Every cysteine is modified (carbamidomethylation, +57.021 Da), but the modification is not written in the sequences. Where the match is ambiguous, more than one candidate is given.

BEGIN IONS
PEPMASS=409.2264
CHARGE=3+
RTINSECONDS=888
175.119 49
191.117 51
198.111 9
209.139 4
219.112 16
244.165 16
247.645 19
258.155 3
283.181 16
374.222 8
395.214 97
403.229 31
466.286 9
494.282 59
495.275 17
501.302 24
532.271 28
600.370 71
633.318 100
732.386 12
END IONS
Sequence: TRHVVTEIDR
Confidence: confident
Modified residues: none
Formula: C51H88N18O17
Calculated mass: 1224.6575 Da
Precursor error: -0.1 ppm
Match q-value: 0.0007
Observed mass: 1224.657 Da
Stretches of unproven order: T1-R2, I8-D9
What each peak is: 175.119 = y1, 198.111 = b3++, 247.645 = b4++, 258.155 = b2, 395.214 = b3, 403.229 = y3, 466.286 = a4, 494.282 = b4, 532.271 = y4, 633.318 = y5, 732.386 = y6

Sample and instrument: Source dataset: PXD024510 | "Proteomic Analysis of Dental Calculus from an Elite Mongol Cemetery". Conditions of this sample: organism: Homo sapiens; material: dental calculus (archaeological); extract: SP3 protein extraction, trypsin digest. The sample was digested using trypsin. Measurements were performed with Q Exactive as the instrument.